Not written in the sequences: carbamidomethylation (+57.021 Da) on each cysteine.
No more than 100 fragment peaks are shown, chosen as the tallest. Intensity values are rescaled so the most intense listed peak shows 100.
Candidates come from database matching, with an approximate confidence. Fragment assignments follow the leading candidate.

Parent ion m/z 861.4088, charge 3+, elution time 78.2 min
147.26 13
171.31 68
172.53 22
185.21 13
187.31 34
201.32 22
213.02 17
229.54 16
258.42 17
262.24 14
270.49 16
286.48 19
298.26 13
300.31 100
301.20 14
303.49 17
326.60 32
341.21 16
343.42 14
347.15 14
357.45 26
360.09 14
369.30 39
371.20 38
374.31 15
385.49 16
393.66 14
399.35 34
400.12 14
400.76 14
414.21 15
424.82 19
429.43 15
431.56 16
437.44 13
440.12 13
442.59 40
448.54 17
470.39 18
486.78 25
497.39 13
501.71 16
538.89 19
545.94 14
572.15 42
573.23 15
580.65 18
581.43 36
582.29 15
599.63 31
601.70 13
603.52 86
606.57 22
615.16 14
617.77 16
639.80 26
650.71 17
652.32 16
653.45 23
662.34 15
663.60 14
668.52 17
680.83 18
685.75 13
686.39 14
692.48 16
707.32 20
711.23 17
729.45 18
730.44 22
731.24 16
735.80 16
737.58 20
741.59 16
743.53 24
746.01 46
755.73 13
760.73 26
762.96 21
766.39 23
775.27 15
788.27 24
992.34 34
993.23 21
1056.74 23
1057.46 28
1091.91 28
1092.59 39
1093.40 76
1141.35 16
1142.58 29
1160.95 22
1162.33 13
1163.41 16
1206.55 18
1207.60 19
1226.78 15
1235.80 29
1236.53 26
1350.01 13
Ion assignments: no ion series assigned
Putative IDs: unknown

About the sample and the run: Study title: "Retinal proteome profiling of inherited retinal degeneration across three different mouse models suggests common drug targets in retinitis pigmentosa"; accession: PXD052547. The sample was prepared from Mus musculus. Sample details: material: retina; genotype: RhoP23H/WT heterozygous; health: retinitis pigmentosa model (autosomal dominant). Digested with trypsin. The fragmentation method was HCD, and the measurements were made on Orbitrap Fusion Lumos. Fragment tolerance: 0.5 m/z.